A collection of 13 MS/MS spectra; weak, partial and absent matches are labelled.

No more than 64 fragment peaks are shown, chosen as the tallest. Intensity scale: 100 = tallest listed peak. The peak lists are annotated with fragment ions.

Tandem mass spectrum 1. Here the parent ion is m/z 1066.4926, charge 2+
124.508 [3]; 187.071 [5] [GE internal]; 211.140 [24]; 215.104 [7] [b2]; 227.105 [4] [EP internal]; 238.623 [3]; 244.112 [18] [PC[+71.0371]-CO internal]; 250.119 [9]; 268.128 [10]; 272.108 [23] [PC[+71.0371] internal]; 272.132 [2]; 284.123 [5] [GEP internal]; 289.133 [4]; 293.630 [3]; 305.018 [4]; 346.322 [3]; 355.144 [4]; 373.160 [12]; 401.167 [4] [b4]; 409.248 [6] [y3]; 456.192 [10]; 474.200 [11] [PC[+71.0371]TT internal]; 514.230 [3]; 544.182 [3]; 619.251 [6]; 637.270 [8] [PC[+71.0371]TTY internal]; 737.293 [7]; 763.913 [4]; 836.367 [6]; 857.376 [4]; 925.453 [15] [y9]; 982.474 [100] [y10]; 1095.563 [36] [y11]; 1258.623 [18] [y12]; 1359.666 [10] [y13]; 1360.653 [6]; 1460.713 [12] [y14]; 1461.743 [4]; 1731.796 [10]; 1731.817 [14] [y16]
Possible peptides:
1. VDGEPC[+71.0371]TTYIGPD[-18.0106]GAGHYVK | 0.35
2. other | 0.65

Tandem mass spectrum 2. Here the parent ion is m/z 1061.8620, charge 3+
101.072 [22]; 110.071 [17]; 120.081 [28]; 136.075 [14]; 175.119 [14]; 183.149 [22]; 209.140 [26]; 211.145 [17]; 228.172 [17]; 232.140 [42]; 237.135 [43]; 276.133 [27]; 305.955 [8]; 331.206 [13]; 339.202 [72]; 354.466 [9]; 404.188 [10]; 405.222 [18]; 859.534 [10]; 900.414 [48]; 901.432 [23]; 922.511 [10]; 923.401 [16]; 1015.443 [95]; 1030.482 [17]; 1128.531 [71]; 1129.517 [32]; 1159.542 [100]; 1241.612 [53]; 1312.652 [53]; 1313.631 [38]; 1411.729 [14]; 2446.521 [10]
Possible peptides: not identified

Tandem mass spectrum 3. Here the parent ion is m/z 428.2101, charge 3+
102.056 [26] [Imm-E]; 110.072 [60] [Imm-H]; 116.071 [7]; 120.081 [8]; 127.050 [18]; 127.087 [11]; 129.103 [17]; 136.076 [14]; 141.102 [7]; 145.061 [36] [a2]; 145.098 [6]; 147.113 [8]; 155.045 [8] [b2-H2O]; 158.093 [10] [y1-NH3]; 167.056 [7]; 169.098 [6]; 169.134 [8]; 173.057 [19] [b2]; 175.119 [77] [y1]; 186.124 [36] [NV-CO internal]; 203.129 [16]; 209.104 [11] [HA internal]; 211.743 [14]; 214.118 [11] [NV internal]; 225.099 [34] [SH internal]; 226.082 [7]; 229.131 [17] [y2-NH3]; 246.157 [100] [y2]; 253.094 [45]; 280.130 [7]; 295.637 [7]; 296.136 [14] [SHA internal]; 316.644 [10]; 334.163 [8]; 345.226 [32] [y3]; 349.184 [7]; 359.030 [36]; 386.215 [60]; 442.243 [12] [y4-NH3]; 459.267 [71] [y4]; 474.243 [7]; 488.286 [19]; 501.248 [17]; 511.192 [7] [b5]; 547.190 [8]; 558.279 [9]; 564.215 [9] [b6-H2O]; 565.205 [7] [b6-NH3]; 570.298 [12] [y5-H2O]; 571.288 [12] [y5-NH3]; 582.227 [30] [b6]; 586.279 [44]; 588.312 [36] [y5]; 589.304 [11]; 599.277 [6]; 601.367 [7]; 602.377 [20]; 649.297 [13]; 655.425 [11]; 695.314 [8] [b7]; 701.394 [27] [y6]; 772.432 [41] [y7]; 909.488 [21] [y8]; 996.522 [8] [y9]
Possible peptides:
1. N[Deamidated]GNSHAIENVAR | 0.95

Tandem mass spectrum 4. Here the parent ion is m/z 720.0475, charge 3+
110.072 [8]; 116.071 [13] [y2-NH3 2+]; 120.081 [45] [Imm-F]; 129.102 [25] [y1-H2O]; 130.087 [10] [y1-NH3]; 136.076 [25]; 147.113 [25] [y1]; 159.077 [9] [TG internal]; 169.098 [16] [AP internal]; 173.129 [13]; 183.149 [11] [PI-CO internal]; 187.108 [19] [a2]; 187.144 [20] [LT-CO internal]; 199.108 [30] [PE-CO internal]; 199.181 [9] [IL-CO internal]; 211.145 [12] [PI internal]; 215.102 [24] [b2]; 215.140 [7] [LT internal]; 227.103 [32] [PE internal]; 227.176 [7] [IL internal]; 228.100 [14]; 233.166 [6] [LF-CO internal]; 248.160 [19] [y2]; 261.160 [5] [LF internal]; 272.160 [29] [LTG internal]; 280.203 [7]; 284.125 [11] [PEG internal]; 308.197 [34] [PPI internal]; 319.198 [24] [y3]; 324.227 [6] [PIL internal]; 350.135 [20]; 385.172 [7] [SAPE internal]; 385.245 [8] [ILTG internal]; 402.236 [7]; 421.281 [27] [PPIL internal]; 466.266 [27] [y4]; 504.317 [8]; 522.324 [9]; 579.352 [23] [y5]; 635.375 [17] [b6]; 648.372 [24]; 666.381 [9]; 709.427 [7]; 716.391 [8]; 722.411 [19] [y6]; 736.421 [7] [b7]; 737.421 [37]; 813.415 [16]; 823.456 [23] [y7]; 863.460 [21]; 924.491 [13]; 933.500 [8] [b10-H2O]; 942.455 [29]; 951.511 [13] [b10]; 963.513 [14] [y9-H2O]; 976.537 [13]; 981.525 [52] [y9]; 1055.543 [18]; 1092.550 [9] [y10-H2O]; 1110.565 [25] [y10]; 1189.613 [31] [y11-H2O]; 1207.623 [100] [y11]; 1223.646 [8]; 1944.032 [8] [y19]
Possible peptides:
1. VDPPILTGSAPEGTTE[Methyl]LFATK | 0.90

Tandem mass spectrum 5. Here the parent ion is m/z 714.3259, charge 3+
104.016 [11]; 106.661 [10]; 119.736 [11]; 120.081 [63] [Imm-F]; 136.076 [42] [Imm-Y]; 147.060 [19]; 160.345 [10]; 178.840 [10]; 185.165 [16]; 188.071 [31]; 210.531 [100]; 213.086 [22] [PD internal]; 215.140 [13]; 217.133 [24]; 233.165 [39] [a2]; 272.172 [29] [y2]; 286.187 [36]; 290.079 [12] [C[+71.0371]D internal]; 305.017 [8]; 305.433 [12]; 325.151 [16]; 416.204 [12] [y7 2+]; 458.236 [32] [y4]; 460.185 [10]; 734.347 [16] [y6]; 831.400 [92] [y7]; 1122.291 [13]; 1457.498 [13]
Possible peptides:
1. FIC[+71.0371]DIYNPDGTPFEGD[+14.0157]PR | 0.30
2. FIC[+71.0371]DIYNPDGTPFEGDPR[+14.0157] | 0.10
3. other | 0.60

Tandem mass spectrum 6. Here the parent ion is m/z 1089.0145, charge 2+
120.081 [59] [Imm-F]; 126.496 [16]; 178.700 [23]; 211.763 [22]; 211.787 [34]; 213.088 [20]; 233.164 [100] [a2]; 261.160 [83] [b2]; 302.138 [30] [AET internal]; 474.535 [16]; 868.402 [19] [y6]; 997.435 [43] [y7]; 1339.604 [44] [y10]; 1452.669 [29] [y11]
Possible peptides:
1. FIAETYLENVEC[+71.0371]YNE[+14.0157]VR | 0.35
2. other | 0.65

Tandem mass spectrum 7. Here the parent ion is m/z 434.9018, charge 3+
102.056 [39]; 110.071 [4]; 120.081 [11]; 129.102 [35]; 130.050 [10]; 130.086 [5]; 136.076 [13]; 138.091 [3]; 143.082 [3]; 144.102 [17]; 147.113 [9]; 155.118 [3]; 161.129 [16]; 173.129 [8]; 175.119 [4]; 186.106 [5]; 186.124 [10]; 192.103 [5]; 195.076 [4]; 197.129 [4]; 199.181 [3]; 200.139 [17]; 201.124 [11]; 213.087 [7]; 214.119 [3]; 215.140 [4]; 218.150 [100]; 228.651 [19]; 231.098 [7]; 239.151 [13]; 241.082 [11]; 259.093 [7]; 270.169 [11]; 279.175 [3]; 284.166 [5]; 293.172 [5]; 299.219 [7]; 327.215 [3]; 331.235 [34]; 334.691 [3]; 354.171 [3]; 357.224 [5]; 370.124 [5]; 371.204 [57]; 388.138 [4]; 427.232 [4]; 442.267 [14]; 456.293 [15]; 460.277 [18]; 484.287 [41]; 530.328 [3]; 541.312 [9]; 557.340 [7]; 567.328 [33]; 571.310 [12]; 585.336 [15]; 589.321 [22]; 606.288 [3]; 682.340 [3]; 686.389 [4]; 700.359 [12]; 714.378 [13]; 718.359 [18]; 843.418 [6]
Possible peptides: none found

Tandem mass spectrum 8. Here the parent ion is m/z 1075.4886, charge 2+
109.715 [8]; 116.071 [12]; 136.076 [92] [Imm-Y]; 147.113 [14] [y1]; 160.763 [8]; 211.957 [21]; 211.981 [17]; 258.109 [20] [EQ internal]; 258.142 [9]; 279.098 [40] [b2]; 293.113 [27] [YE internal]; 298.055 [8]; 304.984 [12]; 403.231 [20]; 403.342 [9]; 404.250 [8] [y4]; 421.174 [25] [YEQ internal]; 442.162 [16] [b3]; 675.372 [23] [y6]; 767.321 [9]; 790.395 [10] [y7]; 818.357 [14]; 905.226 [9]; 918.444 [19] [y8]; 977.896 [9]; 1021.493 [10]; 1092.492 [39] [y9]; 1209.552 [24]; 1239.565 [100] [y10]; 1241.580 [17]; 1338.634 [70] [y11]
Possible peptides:
1. YDYEQLVFC[+71.0371]QDE[+14.0157]QSGLK | 0.35
2. other | 0.65

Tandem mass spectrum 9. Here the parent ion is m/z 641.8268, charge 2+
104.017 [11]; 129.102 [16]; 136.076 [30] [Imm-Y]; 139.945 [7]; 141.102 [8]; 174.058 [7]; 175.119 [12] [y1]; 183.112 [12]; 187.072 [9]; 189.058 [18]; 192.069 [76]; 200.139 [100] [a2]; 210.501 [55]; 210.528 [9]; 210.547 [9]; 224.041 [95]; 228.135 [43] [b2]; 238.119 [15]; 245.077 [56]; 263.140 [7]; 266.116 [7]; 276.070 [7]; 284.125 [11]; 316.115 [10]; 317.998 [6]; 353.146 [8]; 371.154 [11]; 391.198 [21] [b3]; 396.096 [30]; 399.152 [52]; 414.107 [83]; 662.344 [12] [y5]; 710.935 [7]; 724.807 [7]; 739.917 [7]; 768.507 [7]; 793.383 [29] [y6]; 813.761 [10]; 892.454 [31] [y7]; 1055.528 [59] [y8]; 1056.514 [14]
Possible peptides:
1. NIYVMSKE[Methyl]ER | 0.45
2. NIYVMSKEE[Methyl]R | 0.45
3. other | 0.10

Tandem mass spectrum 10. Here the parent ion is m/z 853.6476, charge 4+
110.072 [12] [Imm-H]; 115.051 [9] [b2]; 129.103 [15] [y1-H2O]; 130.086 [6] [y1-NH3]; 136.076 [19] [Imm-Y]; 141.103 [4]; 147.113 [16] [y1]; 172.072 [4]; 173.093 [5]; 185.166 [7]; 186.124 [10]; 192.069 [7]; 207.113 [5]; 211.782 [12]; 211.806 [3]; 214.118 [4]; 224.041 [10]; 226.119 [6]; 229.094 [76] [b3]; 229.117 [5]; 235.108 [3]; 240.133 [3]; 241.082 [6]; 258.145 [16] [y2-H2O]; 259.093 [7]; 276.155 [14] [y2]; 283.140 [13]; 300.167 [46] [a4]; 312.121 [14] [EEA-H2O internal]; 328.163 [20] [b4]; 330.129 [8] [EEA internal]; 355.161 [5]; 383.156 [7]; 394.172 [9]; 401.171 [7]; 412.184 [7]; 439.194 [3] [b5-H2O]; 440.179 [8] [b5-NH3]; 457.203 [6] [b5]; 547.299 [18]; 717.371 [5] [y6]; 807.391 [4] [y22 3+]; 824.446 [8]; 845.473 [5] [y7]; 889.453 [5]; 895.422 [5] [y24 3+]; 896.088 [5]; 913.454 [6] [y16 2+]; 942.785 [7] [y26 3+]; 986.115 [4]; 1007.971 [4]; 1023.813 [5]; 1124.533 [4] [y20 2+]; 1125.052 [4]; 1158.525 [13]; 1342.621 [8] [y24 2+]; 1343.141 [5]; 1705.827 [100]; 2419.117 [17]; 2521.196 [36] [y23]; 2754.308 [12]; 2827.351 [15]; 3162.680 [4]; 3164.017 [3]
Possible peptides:
1. GGNVEEAAYTGDGEHVN[Ammonia-loss]SDFLNGLHKQEAIEK | 0.20
2. GGNVEEAAYTGDGEHVNSDFLN[Ammonia-loss]GLHKQEAIEK | 0.15
3. other | 0.65

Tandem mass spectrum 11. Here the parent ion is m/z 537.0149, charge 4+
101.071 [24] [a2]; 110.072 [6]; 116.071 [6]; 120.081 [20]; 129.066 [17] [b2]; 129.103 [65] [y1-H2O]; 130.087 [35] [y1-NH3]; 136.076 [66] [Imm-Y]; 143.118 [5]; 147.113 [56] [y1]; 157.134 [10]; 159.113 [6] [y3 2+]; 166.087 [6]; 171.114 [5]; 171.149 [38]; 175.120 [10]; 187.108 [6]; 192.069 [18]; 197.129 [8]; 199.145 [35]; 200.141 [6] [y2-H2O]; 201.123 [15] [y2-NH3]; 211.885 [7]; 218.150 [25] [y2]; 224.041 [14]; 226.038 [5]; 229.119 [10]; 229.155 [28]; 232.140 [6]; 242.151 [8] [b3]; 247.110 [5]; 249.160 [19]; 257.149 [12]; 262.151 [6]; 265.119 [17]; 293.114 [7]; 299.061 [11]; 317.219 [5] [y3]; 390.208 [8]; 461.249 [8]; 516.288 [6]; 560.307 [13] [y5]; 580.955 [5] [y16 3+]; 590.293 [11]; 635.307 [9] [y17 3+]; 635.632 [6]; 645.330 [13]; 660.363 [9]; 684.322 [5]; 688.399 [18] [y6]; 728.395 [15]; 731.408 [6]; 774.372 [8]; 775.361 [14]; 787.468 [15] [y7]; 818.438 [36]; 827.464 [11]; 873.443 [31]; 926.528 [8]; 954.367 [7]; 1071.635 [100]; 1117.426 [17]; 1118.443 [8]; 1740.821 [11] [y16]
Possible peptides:
1. GAIYEGRPN[Ammonia-loss]GMNDVKNEVAK | 0.20
2. GAIYEGRPNGMN[Ammonia-loss]DVKNEVAK | 0.20
3. other | 0.60

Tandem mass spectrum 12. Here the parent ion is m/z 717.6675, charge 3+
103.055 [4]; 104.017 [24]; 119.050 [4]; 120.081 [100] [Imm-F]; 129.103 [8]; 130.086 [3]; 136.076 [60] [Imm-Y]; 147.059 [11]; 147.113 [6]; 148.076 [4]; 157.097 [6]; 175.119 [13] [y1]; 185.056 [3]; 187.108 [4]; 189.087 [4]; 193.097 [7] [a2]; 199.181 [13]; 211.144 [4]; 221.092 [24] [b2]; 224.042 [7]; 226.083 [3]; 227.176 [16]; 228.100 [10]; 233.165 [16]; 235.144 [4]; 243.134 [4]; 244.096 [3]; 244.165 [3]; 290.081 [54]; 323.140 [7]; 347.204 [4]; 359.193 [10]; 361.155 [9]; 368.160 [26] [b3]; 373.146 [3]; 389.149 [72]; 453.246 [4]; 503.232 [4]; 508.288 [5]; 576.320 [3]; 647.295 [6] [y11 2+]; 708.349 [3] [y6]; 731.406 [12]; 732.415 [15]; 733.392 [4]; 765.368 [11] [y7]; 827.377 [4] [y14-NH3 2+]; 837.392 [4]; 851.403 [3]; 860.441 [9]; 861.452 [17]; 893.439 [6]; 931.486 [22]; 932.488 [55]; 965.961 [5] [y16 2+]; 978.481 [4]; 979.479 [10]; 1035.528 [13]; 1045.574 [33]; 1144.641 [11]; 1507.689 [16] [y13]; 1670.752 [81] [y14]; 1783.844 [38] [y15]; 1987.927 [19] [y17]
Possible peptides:
1. YGFIYVDRDNE[Methyl]GNGTFNR | 0.45
2. YGFIYVDR[Methyl]DNEGNGTFNR | 0.25
3. YGFIYVDRD[Methyl]NEGNGTFNR | 0.20
4. other | 0.10

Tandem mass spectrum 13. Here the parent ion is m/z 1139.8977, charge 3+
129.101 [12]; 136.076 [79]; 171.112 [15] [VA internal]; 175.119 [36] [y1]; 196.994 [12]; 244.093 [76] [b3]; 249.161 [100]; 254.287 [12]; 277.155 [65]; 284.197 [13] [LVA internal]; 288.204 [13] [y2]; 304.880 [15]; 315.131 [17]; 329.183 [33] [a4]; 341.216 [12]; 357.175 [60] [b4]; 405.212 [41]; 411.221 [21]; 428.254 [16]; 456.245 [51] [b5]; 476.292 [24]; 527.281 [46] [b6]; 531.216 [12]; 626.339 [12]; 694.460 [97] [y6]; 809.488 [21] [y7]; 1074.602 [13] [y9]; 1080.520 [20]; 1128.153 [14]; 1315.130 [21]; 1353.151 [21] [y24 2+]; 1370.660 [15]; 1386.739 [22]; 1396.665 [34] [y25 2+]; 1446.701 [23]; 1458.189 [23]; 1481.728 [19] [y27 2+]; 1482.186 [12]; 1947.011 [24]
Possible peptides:
1. AGDLVAVSGMEDIN[+0.9840]VGETVC[+71.0371]PVDHQDPLPVLR | 0.40
2. AGDLVAVSGMEDINVGETVC[+71.0371]PVDHQ[+0.9840]DPLPVLR | 0.15
3. other | 0.45

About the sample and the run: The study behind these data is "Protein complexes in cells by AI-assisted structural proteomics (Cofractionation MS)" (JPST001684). This sample is of Bacillus subtilis subsp. subtilis str. 168 origin. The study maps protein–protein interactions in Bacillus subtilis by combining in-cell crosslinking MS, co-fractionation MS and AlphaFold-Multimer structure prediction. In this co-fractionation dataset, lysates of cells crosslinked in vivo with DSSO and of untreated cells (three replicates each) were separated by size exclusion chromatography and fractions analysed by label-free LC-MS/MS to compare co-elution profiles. Protease: trypsin. Tandem mass spectra were obtained on Q Exactive.